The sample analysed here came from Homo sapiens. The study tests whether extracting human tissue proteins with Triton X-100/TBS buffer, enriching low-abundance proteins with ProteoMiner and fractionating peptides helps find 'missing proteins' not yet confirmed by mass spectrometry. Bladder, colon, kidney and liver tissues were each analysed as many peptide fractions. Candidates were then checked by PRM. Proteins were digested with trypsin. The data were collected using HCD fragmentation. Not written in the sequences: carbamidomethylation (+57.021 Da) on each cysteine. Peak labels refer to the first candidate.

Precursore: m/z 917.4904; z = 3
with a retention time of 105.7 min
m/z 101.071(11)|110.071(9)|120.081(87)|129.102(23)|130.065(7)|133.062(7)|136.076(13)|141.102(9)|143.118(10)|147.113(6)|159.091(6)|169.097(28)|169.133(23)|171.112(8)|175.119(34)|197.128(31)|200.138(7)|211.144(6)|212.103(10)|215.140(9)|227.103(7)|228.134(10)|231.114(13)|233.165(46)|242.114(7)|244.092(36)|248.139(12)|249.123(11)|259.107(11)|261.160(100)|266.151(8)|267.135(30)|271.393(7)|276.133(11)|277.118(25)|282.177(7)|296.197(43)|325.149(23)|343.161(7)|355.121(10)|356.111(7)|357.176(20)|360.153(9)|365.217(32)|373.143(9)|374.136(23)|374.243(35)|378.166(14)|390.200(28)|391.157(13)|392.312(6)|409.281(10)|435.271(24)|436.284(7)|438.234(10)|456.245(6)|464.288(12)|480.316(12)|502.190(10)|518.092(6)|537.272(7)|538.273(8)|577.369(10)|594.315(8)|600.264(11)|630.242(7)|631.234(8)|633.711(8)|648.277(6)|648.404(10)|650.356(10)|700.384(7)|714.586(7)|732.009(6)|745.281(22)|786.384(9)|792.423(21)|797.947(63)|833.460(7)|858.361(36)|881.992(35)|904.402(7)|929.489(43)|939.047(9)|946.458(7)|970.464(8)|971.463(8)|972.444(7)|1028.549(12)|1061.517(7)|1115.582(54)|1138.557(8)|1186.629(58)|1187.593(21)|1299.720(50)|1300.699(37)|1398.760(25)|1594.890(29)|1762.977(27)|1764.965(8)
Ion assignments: 175.12: y1 | 435.27: y3 | 792.42: y6 | 929.49: y7 | 1028.55: y8 | 1115.58: y9 | 1186.63: y10 | 650.36: y11++ | 1398.76: y12 | 1594.89: y14 | 797.95: y14++ | 833.46: y15++ | 1762.98: y16 | 881.99: y16++ | 276.13: b2 | 391.16: b3 | 267.14: y4-NH3++ | 456.25: y7-H2O++ | 259.11: b2-NH3 | 374.14: b3-NH3 | 502.19: b4-NH3 | 630.24: b5-H2O | 631.23: b5-NH3 | 745.28: b6-NH3 | 858.36: b7-NH3 | 970.46: b8-H2O | 1138.56: b10-H2O | 101.07: a1 | 248.14: a2 | 141.10: int(PA-CO) | 169.10: int(PA) | 169.13: int(PV-CO) | 197.13: int(PV) | 200.14: int(NL-CO) | 211.14: int(LP) | 228.13: int(NL) | 233.17: int(LF-CO) | 244.09: int(DQ) | 261.16: int(LF) | 266.15: int(PAP) | 296.20: int(PVV) | 357.18: int(ENL) | 365.22: int(PAPV) | 409.28: int(PVVL) | 464.29: int(PAPVV) | 480.32: int(PVVLA) | 577.37: int(PAPVVL) | 110.07: immonium H | 120.08: immonium F | 971.46: b8-H2O isotope
Assignment: QFDQENLLPAPVVLASVHELDLFR (confidence 0.99)
Mods: none
Chemical formula: C126H196N32O37
Share of listed intensity explained: 67%
Backbone bonds with an ion: 14 of 23
Taxon: Homo sapiens
Stretches of unproven order: Q1-F2, Q4-L8, P11-V12, E19-D21, L22-F23